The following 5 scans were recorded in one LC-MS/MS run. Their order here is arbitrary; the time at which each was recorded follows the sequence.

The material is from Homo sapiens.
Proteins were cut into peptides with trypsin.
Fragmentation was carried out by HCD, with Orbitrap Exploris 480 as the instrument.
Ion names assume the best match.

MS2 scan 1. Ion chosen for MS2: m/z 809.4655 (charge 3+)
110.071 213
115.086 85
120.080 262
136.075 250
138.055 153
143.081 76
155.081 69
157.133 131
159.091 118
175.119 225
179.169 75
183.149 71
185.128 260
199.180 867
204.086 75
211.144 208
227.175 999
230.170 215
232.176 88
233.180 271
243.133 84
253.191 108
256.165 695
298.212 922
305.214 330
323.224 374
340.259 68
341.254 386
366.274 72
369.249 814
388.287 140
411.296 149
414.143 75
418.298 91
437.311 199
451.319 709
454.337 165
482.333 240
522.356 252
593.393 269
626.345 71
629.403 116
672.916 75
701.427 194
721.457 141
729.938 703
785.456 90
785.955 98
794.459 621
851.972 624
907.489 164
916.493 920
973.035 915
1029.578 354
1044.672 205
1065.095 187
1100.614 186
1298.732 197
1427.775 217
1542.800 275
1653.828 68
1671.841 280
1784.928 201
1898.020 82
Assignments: 451.319 -> y1 +K[TMTpro] | 522.356 -> y2 +A | 593.393 -> y3 +A | 721.457 -> y4 +Q | 1044.672 -> y7 +PLL | 629.403 -> y9++ +GR | 672.916 -> y10++ +S | 701.427 -> y11++ +G | 729.938 -> y12++ +G | 794.459 -> y13++ +E | 851.972 -> y14++ +D | 916.493 -> y15++ +E | 973.035 -> y16++ +L | 1029.578 -> y17++ +L | 1065.095 -> y18++ +A | 1100.614 -> y19++ +A | 227.175 -> b2 +LL | 298.212 -> b3 +A | 369.249 -> b4 +A | 482.333 -> b5 +L | 785.456 -> y13-H2O++ | 907.489 -> y15-H2O++ | 199.180 -> a2 | 341.254 -> a4 | 454.337 -> a5 | 115.086 -> int(AA-CO) | 143.081 -> int(AA) | 157.133 -> int(LA-CO) | 183.149 -> int(PL-CO) | 185.128 -> int(LA) | 211.144 -> int(PL) | 243.133 -> int(LE) | 256.165 -> int(LAA) | 305.214 -> cleaved tag | 785.955 -> y13-H2O++ iso1
Proposed peptide: LLAALLEDEGGSGRPLLQAAK[TMTpro]
Reliability: confident
RT: 87.5 min

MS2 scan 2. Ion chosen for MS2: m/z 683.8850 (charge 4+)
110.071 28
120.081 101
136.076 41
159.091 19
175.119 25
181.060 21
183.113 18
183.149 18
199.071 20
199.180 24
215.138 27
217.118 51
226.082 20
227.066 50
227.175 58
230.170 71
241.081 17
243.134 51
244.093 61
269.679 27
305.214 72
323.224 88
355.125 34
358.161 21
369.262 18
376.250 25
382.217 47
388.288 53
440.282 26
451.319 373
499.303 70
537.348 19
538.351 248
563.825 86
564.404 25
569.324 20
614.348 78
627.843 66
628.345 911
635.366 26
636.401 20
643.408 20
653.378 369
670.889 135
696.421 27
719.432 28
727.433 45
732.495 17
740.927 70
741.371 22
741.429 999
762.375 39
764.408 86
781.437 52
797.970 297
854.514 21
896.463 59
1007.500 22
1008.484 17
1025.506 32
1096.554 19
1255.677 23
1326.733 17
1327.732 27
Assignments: 451.319 -> y1 +K[TMTpro] | 538.351 -> y2 +S | 269.679 -> y2++ | 653.378 -> y3 +N[Deamidated] | 781.437 -> y4 +Q | 896.463 -> y5 +D | 1025.506 -> y6 +E | 369.262 -> b1++ +[TMTpro]-K[TMTpro] | 499.303 -> b3++ +ME | 563.825 -> b4++ +E | 1255.677 -> b5 +E | 628.345 -> b5++ | 741.429 -> b7++ +IL | 797.970 -> b8++ +L | 854.514 -> b9++ +L | 635.366 -> y3-H2O | 764.408 -> y4-NH3 | 382.217 -> y4-H2O++ | 1007.500 -> y6-H2O | 1008.484 -> y6-NH3 | 199.180 -> int(IL-CO) | 215.138 -> int(EI-CO) | 227.175 -> int(IL) | 243.134 -> int(EI) | 244.093 -> int(DQ) | 358.161 -> int(LED) | 305.214 -> cleaved tag
Proposed peptide: [TMTpro]-K[TMTpro]MEEEILLLEDQN[Deamidated]SK[TMTpro]
Reliability: confident
RT: 89.2 min

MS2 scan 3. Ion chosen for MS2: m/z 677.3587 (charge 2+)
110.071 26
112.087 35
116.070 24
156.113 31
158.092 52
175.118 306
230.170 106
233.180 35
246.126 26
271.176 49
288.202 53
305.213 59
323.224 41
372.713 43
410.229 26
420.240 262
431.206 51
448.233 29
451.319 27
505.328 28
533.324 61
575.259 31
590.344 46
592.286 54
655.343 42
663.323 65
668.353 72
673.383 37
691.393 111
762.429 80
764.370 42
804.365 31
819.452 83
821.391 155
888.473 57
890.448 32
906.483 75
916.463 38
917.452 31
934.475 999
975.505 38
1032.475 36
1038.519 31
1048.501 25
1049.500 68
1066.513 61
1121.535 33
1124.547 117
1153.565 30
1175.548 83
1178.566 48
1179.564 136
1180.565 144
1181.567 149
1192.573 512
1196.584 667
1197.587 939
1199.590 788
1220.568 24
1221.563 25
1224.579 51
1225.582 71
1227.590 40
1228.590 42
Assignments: 175.118 -> y1 +R | 288.202 -> y2 +L | 448.233 -> y3 +C[Carbamidomethyl] | 592.286 -> y5 +GS | 663.323 -> y6 +A | 764.370 -> y7 +T | 821.391 -> y8 +G | 934.475 -> y9 +L | 420.240 -> b1 +[TMTpro]-D | 533.324 -> b2 +L | 590.344 -> b3 +G | 691.393 -> b4 +T | 762.429 -> b5 +A | 819.452 -> b6 +G | 906.483 -> b7 +S | 1066.513 -> b8 +C[Carbamidomethyl] | 158.092 -> y1-NH3 | 271.176 -> y2-NH3 | 431.206 -> y3-NH3 | 575.259 -> y5-NH3 | 804.365 -> y8-NH3 | 916.463 -> y9-H2O | 917.452 -> y9-NH3 | 673.383 -> b4-H2O | 888.473 -> b7-H2O | 1048.501 -> b8-H2O | 505.328 -> a2 | 1038.519 -> a8 | 668.353 -> prec-H2O++ | 112.087 -> immonium R-NH3 | 305.213 -> cleaved tag
Proposed peptide: [TMTpro]-DLGTAGSC[Carbamidomethyl]LR
Reliability: confident
RT: 50.1 min

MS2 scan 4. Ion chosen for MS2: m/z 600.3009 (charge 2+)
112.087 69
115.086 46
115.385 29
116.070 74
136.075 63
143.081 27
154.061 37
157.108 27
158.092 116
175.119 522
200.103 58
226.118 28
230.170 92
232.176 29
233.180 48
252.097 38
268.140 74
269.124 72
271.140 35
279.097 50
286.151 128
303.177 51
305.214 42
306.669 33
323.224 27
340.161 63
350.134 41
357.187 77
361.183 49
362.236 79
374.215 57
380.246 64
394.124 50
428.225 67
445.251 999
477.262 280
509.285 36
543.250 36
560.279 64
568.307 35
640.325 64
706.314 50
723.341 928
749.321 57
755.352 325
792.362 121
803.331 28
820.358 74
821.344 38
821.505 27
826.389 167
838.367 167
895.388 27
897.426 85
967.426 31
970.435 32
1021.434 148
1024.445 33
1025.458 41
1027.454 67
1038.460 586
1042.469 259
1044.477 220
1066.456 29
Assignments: 175.119 -> y1 +R | 303.177 -> y2 +Q | 374.215 -> y3 +A | 445.251 -> y4 +A | 560.279 -> y5 +D | 723.341 -> y6 +Y | 838.367 -> y7 +N[Deamidated] | 362.236 -> b1 +[TMTpro]-G | 477.262 -> b2 +N[Deamidated] | 640.325 -> b3 +Y | 755.352 -> b4 +D | 826.389 -> b5 +A | 897.426 -> b6 +A | 157.108 -> y1-H2O | 158.092 -> y1-NH3 | 286.151 -> y2-NH3 | 357.187 -> y3-NH3 | 428.225 -> y4-NH3 | 543.250 -> y5-NH3 | 706.314 -> y6-NH3 | 820.358 -> y7-H2O | 821.344 -> y7-NH3 | 115.086 -> int(AA-CO) | 143.081 -> int(AA) | 200.103 -> int(AQ) | 271.140 -> int(AAQ) | 279.097 -> int(N[Deamidated]Y) | 350.134 -> int(YDA) | 394.124 -> int(N[Deamidated]YD) | 112.087 -> immonium R-NH3 | 136.075 -> immonium Y | 305.214 -> cleaved tag
Proposed peptide: [TMTpro]-GN[Deamidated]YDAAQR
Reliability: confident
RT: 26.3 min

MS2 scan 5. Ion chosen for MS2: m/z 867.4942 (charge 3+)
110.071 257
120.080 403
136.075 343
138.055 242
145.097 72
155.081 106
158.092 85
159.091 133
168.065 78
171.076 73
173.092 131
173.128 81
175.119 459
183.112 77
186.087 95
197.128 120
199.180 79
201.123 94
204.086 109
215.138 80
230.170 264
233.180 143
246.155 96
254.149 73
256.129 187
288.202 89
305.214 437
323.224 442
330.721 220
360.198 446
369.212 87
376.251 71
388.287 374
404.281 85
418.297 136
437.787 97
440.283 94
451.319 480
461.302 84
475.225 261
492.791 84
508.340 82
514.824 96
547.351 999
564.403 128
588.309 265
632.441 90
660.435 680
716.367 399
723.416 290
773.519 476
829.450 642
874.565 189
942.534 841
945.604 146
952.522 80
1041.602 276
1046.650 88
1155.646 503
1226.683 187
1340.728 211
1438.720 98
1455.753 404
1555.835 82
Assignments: 175.119 -> y1 +R | 246.155 -> y2 +A | 360.198 -> y3 +N | 475.225 -> y4 +D | 588.309 -> y5 +I | 716.367 -> y6 +Q | 829.450 -> y7 +L | 942.534 -> y8 +L | 1041.602 -> y9 +V | 1155.646 -> y10 +N | 1226.683 -> y11 +A | 1340.728 -> y12 +N | 1455.753 -> y13 +D | 547.351 -> b2 +NK[TMTpro] | 660.435 -> b3 +I | 330.721 -> b3++ | 773.519 -> b4 +L | 874.565 -> b5 +T | 437.787 -> b5++ | 945.604 -> b6 +A | 1046.650 -> b7 +T | 723.416 -> b11++ | 158.092 -> y1-NH3 | 1438.720 -> y13-NH3 | 514.824 -> b7-H2O++ | 632.441 -> a3 | 145.097 -> int(TA-CO) | 155.081 -> int(TA-H2O) | 173.092 -> int(TA) | 173.128 -> int(TV-CO) | 183.112 -> int(TV-H2O) | 186.087 -> int(NA) | 197.128 -> int(LT-H2O) | 201.123 -> int(TV) | 215.138 -> int(LT) | 440.283 -> int(NVLL) | 305.214 -> cleaved tag
Proposed peptide: NK[TMTpro]ILTATVDNANVLLQIDNAR
Reliability: confident
RT: 89.8 min